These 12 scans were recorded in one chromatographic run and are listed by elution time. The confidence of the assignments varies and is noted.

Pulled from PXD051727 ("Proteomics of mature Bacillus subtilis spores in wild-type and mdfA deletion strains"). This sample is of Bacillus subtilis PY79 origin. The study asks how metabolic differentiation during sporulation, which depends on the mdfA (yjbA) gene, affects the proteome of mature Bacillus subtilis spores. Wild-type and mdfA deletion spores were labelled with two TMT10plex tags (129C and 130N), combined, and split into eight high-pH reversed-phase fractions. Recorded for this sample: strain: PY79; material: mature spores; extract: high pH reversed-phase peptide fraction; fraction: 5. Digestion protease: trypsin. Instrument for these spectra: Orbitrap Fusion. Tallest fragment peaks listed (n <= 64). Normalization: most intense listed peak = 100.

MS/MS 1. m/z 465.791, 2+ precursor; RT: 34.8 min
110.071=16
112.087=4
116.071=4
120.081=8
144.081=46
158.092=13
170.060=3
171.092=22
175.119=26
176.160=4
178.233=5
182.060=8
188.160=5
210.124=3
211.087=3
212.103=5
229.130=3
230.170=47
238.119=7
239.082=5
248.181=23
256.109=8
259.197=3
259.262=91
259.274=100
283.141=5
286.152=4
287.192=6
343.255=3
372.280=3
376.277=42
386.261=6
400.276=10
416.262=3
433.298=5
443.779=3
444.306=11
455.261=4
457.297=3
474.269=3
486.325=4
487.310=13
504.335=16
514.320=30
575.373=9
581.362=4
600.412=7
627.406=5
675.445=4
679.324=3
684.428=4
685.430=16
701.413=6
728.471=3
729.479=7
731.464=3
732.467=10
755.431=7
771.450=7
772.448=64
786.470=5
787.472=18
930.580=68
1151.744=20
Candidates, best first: {"(+229.16)-GLNIGAR via the M+1 peak": "80%"}
Labelled peaks:
112.087  imm R-NH3
158.092  y1-NH3
175.119  y1
229.130  y2-NH3
230.170  cleaved tag
259.197  a1
286.152  y3-NH3
287.192  b1
372.280  a2
400.276  b2
416.262  y4
486.325  a3
514.320  b3
627.406  b4
684.428  b5
685.430  b5 isotope

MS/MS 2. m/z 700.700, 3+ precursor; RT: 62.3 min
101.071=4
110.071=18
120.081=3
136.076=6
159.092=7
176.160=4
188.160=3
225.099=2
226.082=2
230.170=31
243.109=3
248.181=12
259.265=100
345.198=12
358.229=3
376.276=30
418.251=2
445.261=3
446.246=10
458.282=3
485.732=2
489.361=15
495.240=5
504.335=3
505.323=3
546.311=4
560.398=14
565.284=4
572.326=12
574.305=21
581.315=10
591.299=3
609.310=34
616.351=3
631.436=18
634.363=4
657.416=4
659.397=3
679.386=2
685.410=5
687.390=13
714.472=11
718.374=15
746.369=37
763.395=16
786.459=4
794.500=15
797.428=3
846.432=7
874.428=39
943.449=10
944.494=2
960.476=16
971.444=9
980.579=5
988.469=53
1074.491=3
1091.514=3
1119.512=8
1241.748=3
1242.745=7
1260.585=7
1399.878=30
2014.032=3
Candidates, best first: {"(+229.16)-DTYHQNMWYAAIK(+229.16) via the M+1 peak": "99%"}
Labelled peaks:
101.071  imm Q
110.071  imm H
136.076  imm Y
159.092  imm W
230.170  cleaved tag
243.109  QN internal
345.198  b1
376.276  y1
418.251  a2
446.246  b2
485.732  b6-H2O²⁺
489.361  y2
560.398  y3
581.315  a3
591.299  b3-H2O
609.310  b3
631.436  y4
718.374  a4
746.369  b4
794.500  y5
846.432  a5
874.428  b5
960.476  a6
971.444  b6-NH3
980.579  y6
988.469  b6
1091.514  a7
1119.512  b7

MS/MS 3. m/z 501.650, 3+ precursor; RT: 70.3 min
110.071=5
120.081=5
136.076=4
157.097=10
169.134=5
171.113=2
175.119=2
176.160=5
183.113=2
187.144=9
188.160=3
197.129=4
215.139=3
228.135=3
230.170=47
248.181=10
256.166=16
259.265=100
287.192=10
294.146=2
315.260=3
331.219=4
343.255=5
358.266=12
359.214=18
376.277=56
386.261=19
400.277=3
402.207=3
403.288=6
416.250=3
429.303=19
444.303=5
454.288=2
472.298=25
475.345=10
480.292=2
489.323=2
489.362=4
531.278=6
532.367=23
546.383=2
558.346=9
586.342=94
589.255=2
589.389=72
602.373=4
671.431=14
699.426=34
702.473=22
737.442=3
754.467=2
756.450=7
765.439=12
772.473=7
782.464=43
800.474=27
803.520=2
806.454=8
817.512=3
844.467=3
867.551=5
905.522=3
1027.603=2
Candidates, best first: {"(+229.16)-ELNLTLGGVK(+229.16) via the M+1 peak": "99%"}
Labelled peaks:
157.097  GV internal
171.113  LG internal
187.144  LT-CO internal
197.129  LT-H2O internal
215.139  LT internal
228.135  LN internal
230.170  cleaved tag
331.219  a1
358.266  y1-H2O
359.214  b1
376.277  y1
444.303  a2
454.288  b2-H2O
472.298  b2
475.345  y2
532.367  y3
558.346  a3
586.342  b3
589.389  y4
671.431  a4
699.426  b4
702.473  y5
782.464  b5-H2O
800.474  b5
803.520  y6
1027.603  b8

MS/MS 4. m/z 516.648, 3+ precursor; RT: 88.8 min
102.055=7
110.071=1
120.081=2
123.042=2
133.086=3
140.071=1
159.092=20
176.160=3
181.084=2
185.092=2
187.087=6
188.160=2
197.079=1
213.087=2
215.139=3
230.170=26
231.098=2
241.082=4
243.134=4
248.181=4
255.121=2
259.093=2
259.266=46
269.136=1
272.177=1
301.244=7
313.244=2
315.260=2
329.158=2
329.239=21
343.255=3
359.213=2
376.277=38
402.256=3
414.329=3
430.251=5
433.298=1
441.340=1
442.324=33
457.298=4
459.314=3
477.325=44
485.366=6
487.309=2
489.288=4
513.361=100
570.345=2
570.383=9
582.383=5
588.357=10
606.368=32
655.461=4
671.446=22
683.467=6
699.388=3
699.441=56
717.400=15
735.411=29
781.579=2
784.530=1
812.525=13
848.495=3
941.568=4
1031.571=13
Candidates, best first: {"(+229.16)-VIAWLEETK(+229.16) via the M+1 peak": "99%"}
Labelled peaks:
102.055  imm E
159.092  imm W
213.087  ET-H2O internal
215.139  LE-CO internal
230.170  cleaved tag
231.098  ET internal
241.082  EE-H2O internal
243.134  LE internal
259.093  EE internal
301.244  a1
329.239  b1
376.277  y1
414.329  a2
442.324  b2
459.314  y2-H2O
477.325  y2
485.366  a3
513.361  b3
588.357  y3-H2O
606.368  y3
671.446  a4
699.441  b4
717.400  y4-H2O
735.411  y4
784.530  a5
812.525  b5
848.495  y5
941.568  b6

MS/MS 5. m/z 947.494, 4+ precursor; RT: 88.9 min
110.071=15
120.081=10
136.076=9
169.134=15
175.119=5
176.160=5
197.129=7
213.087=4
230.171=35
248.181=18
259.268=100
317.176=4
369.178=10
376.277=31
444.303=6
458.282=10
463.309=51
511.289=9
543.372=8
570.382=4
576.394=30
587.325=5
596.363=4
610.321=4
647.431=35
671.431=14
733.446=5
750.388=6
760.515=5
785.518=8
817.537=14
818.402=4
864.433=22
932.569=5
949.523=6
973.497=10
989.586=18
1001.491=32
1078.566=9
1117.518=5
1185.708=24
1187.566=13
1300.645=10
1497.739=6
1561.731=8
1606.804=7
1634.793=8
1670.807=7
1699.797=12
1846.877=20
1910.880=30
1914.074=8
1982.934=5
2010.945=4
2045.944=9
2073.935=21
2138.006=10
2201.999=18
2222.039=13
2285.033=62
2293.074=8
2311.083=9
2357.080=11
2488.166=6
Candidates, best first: {"(+229.16)-IDEYNHWLM(+15.99)NHPDYQTAIIPVGDGLAISK(+229.16) via the M+2 peak": "98%"}
Labelled peaks:
110.071  imm H
136.076  imm Y
169.134  PV-CO internal
197.129  PV internal
213.087  PD internal
230.171  cleaved tag
369.178  PVGD internal
376.277  y1
458.282  b2
463.309  y2
576.394  y3
587.325  b3
647.431  y4
733.446  y13-NH3²⁺
750.388  b4
760.515  y5
817.537  y6
864.433  b5
932.569  y7
973.497  a6
989.586  y8
1001.491  b6
1185.708  y10
1187.566  b7
1300.645  b8
1497.739  b10-CH4SO
1561.731  b10
1634.793  b11-CH4SO
1846.877  b13-CH4SO
1910.880  b13
2045.944  a14
2073.935  b14
2138.006  b15-CH4SO
2201.999  b15
2285.033  b16-H2O

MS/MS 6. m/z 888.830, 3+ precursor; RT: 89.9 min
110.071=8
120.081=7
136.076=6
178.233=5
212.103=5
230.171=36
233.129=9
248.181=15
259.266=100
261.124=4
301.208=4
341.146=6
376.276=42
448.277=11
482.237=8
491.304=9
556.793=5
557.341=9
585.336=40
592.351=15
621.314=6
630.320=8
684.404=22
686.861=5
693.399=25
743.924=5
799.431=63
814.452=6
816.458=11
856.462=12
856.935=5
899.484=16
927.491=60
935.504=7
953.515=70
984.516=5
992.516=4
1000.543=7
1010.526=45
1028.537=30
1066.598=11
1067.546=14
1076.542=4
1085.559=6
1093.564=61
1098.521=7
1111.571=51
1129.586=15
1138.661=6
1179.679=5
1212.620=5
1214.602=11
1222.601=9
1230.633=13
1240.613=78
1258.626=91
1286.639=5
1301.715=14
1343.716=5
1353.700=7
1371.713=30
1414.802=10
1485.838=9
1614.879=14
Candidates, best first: {"(+229.16)-AFHVDQTTELLILPYTTDK(+229.16) via the M+1 peak": "99%"}
Labelled peaks:
110.071  imm H
120.081  imm F
136.076  imm Y
230.171  cleaved tag
233.129  PY-CO internal
261.124  PY internal
301.208  b1
376.276  y1
448.277  b2
491.304  y2
557.341  a3
585.336  b3
592.351  y3
684.404  b4
693.399  y4
799.431  b5
856.462  y5
927.491  b6
935.504  y6-H2O
953.515  y6
1000.543  a7
1010.526  b7-H2O
1028.537  b7
1066.598  y7
1111.571  b8-H2O
1129.586  b8
1179.679  y8
1230.633  a9
1240.613  b9-H2O
1258.626  b9
1343.716  a10
1353.700  b10-H2O
1371.713  b10

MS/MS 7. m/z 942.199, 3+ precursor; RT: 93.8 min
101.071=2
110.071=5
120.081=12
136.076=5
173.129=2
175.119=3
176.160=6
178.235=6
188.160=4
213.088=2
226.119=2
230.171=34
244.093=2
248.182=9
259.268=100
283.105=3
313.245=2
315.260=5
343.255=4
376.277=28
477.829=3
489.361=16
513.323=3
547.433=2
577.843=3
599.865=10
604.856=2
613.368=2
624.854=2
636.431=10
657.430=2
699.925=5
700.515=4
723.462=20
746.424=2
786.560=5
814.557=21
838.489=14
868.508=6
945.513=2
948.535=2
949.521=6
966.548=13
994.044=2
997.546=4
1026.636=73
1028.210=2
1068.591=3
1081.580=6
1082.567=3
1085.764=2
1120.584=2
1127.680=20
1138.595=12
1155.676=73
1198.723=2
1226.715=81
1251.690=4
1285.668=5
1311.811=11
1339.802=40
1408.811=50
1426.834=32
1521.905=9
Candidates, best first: {"(+229.16)-LK(+229.16)NPDEALSLFGN(+0.98)QDSFLK(+229.16)": "99%"}
Labelled peaks:
101.071  imm Q
120.081  imm F
213.088  PD internal
230.171  cleaved tag
244.093  N(+0.98)Q internal
315.260  a1
343.255  b1
376.277  y1
489.361  y2
604.856  b7-H2O²⁺
636.431  y3
700.515  b2
723.462  y4
786.560  a3
814.557  b3
838.489  y5
948.535  y6-H2O
949.521  y6-NH3
966.548  y6
994.044  b14²⁺
1026.636  b5
1081.580  y7
1120.584  y8-H2O
1127.680  a6
1138.595  y8
1155.676  b6
1198.723  a7
1226.715  b7
1285.668  y9
1311.811  a8
1339.802  b8
1408.811  b9-H2O
1426.834  b9
1521.905  b10-H2O

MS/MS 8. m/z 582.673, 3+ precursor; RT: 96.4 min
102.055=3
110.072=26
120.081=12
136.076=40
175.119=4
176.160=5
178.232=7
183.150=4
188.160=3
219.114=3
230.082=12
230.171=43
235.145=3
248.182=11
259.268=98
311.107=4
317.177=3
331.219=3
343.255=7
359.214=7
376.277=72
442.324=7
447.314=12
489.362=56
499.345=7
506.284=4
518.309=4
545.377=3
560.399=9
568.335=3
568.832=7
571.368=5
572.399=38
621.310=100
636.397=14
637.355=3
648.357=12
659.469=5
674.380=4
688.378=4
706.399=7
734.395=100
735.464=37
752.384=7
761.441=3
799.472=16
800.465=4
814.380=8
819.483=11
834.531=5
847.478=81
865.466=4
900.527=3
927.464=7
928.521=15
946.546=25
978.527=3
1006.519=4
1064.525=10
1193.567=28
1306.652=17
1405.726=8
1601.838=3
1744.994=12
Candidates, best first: {"(+229.16)-EFDLLVYM(+15.99)LK(+229.16) via the M+1 peak": "99%"}
Labelled peaks:
102.055  imm E
120.081  imm F
136.076  imm Y
230.171  cleaved tag
311.107  YM(+15.99) internal
331.219  a1
359.214  b1
376.277  y1
489.362  y2
506.284  b2
572.399  y3-CH4SO
621.310  b3
636.397  y3
706.399  a4
734.395  b4
735.464  y4-CH4SO
819.483  a5
834.531  y5-CH4SO
847.478  b5
946.546  b6
1744.994  parent

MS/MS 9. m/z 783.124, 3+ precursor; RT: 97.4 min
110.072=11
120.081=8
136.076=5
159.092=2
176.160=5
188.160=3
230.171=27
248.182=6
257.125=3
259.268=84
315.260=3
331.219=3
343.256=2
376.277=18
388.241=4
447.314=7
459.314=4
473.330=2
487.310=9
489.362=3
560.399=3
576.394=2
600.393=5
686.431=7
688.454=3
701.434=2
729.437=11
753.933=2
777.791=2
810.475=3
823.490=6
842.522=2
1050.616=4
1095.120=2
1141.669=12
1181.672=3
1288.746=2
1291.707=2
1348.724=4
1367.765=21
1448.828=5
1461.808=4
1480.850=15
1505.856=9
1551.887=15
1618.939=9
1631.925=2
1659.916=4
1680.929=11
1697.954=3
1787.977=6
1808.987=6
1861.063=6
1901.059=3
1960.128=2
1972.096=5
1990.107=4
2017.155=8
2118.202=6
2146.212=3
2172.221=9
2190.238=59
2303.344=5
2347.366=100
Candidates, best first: {"(+229.16)-TGVIEIGPGIGALTEQLAK(+229.16) plus a sodium ion in place of a proton (+21.982 Da), site not determined": "90%"}
Labelled peaks:
230.171  cleaved tag
331.219  b1
376.277  y1
388.241  b2
447.314  y2
459.314  a3
487.310  b3
560.399  y3
600.393  b4
688.454  y4
729.437  b5
842.522  b6
1181.672  y9
1448.828  y12
1505.856  y13
1618.939  y14
1631.925  a15
1659.916  b15
1787.977  b16
1861.063  y16
1901.059  b17
1960.128  y17
1972.096  b18
2017.155  y18
2347.366  parent

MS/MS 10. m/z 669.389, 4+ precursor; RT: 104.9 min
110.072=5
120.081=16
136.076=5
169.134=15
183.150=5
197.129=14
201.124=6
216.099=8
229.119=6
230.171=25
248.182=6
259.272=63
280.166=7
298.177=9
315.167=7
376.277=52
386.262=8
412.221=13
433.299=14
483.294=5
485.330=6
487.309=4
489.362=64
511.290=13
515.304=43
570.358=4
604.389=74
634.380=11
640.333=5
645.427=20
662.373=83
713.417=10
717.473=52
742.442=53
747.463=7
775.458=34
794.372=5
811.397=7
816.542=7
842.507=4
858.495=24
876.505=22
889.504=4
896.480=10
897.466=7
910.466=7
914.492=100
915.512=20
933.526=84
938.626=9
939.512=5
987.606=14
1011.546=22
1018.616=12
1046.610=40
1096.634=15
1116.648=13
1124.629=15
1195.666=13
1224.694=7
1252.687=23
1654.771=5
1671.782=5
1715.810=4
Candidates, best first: {"(+229.16)-GVEFLTGLPVTNVEGNVIDLK(+229.16) via the M+2 peak": "95%"}
Labelled peaks:
120.081  imm F
169.134  PV-CO internal
197.129  PV internal
201.124  VT internal
216.099  TN internal
229.119  VE internal
230.171  cleaved tag
280.166  PVT-H2O internal
298.177  PVT internal
315.167  VTN internal
376.277  y1
386.262  b2
412.221  PVTN internal
487.309  a3
489.362  y2
511.290  PVTNV internal
515.304  b3
604.389  y3
634.380  a4
640.333  PVTNVE internal
662.373  b4
717.473  y4
747.463  a5
775.458  b5
816.542  y5
858.495  b6-H2O
876.505  b6
915.512  b7-H2O
933.526  b7
987.606  y7
1018.616  a8
1046.610  b8
1116.648  y8

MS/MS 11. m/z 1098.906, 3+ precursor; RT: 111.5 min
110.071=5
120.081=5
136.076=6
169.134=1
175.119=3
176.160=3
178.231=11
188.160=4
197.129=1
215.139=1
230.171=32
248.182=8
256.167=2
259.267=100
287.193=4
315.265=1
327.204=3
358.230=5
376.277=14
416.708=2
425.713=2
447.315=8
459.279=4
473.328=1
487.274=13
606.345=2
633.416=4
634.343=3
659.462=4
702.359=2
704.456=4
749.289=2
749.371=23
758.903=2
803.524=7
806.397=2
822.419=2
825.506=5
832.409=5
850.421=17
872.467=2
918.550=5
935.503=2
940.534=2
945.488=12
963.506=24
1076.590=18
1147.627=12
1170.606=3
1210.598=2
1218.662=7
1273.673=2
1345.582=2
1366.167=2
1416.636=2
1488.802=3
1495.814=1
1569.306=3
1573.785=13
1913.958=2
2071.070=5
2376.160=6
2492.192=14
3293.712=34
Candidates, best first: {"(+229.16)-GAEFDTLLAAYIINPGNSYDDVASVAK(+229.16) plus a sodium ion in place of a proton (+21.982 Da), site not determined": "90%"}
Labelled peaks:
120.081  imm F
136.076  imm Y
197.129  TL-H2O internal
215.139  TL internal
230.171  cleaved tag
256.167  LAA internal
287.193  b1
358.230  b2
376.277  y1
447.315  y2
459.279  a3
487.274  b3
606.345  a4
633.416  y4
634.343  b4
704.456  y5
749.371  b5
803.524  y6
822.419  a6
832.409  b6-H2O
850.421  b6
918.550  y7
935.503  a7
945.488  b7-H2O
963.506  b7
1076.590  b8
1147.627  b9
1218.662  b10
1273.673  y22²⁺
1573.785  y13
2492.192  b21

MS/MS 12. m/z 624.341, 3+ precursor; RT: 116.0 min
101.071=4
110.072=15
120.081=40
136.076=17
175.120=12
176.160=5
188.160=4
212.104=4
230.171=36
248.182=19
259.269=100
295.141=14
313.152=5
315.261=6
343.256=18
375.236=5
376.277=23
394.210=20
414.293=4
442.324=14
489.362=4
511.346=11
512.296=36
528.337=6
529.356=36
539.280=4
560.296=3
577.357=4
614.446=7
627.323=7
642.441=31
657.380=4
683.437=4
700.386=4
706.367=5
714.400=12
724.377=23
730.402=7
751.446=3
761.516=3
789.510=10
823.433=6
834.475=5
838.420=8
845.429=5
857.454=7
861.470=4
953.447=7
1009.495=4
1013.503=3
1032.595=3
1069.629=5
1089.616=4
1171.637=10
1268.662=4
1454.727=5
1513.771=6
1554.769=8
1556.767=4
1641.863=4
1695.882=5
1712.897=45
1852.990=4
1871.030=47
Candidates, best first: {"(+229.16)-LVSLFQDNPDHSIR via the M+1 peak": "99%"}
Labelled peaks:
101.071  imm Q
110.072  imm H
120.081  imm F
175.120  y1
230.171  cleaved tag
315.261  a1
343.256  b1
375.236  y3
442.324  b2
511.346  b3-H2O
512.296  y4
529.356  b3
614.446  a4
627.323  y5
642.441  b4
706.367  y6-H2O
724.377  y6
761.516  a5
789.510  b5
838.420  y7
953.447  y8
1032.595  b7
1695.882  b13